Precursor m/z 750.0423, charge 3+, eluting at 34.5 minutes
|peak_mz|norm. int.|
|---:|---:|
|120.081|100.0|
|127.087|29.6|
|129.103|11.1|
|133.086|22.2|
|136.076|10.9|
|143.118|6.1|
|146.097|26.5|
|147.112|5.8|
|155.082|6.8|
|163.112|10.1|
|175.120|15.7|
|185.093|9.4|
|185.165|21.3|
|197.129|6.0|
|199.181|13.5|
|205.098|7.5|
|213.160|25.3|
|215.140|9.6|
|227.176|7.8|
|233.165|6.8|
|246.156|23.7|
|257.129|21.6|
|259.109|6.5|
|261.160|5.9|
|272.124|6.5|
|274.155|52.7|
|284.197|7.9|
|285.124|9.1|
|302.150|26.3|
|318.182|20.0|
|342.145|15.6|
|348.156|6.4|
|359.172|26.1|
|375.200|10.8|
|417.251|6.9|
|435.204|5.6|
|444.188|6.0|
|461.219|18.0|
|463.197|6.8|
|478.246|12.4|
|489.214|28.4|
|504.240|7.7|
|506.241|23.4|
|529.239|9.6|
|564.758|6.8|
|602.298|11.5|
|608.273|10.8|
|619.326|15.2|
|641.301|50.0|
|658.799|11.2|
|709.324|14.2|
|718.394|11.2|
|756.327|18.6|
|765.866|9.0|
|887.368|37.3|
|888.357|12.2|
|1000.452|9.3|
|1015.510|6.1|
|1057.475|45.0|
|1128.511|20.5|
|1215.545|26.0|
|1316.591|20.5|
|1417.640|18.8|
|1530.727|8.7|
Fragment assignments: y1 = 175.12 | y2 = 246.16 | y3 = 375.20 | y4 = 504.24 | y5 = 641.30 | y6 = 756.33 | y7 = 887.37 | y7++ = 444.19 | y8 = 1000.45 | y9 = 1057.48 | y9++ = 529.24 | y10 = 1128.51 | y10++ = 564.76 | y11 = 1215.55 | y11++ = 608.27 | y12 = 1316.59 | y12++ = 658.80 | y13 = 1417.64 | y13++ = 709.32 | y14 = 1530.73 | y14++ = 765.87 | b1 = 155.08 | b2 = 302.15 | b3 = 359.17 | b4 = 506.24 | b5 = 619.33 | b6 = 718.39 | b2-NH3 = 285.12 | b3-NH3 = 342.15 | b4-NH3 = 489.21 | b5-NH3 = 602.30 | a1 = 127.09 | a2 = 274.16 | a4 = 478.25 | IV-CO internal = 185.17 | LT-H2O internal = 197.13 | FG internal = 205.10 | IV internal = 213.16 | LT internal = 215.14 | FI-CO internal = 233.17 | FI internal = 261.16 | GFI internal = 318.18 | GFIV internal = 417.25 | imm. F = 120.08
Matches:
1. [Delta:H(2)C(2)]-QFGFIVLTTSAGIMDHEEAR: 90%
Modifications: an acetaldehyde adduct on the N-terminus
Explained intensity: 80%
Bond coverage: 19 of 19
From protein: Small ribosomal subunit protein uS8 (RPS15A, P62244)
Organism: Homo sapiens
Precursor neutral mass: 2247.105 Da
Residues whose order the peaks leave open: none

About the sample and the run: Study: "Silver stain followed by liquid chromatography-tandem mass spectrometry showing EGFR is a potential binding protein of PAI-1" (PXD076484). Sampled organism(s): Homo sapiens. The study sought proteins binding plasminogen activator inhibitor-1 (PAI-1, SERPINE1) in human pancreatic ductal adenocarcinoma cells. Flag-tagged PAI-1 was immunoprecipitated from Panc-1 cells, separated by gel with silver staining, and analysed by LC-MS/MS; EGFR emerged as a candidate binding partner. The peptides result from digestion with trypsin. Tandem mass spectra were obtained on Q Exactive Plus by means of HCD fragmentation.